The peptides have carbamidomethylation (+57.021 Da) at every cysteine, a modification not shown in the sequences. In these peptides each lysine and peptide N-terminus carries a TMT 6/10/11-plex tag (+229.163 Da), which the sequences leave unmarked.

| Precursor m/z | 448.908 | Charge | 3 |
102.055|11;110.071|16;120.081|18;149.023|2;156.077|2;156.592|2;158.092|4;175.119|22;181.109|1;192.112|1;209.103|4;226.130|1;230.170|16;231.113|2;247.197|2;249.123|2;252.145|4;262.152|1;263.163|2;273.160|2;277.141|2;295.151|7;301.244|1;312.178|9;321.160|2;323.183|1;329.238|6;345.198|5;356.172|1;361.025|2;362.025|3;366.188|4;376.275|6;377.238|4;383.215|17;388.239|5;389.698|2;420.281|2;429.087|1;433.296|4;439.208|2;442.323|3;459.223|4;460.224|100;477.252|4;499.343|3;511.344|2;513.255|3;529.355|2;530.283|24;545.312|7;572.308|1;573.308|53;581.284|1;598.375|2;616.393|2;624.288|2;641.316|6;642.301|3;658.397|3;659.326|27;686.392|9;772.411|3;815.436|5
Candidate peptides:
* DDIIEFAHR, probability 0.99
Mods: only the fixed ones
Formula: C57[13C]4H94N15[15N]O18
Calculated mass: 1343.7037 Da
Matched intensity: 81%
Bonds covered: 8 of 8
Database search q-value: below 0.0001
Observed mass: 1343.702 Da
Peak assignments: {"102.06": "imm. E", "110.07": "imm. H", "120.08": "imm. F", "156.59": "y2++", "158.09": "y1-NH3+", "175.12": "y1+", "181.11": "int. AH-CO", "192.11": "y3++", "209.10": "int. AH", "230.17": "intact tag", "295.15": "y2-NH3+", "312.18": "y2+", "321.16": "y5-H2O++", "345.20": "b1+", "356.17": "int. FAH", "366.19": "y3-NH3+", "383.22": "y3+", "460.22": "b2+", "513.26": "y4-NH3+", "530.28": "y4+", "545.31": "a3+", "573.31": "b3+", "641.32": "y5-H2O+", "642.30": "y5-NH3+", "658.40": "a4+", "659.33": "y5+", "686.39": "b4+", "772.41": "y6+", "815.44": "b5+"}

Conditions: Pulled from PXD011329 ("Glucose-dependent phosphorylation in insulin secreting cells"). Organism: Rattus norvegicus. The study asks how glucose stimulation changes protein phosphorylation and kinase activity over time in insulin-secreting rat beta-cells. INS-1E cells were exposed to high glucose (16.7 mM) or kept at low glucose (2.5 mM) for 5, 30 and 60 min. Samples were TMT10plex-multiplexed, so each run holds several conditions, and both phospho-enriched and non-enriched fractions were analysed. Conditions of this sample: strain: INS-1E; material: cell lysate; medium: Krebs-Ringer bicarbonate HEPES buffer; multiplexed conditions: high glucose 16.7 mM and low glucose 2.5 mM at 5, 30 and 60 min. The digest was prepared with trypsin. Measured on LTQ Orbitrap Elite.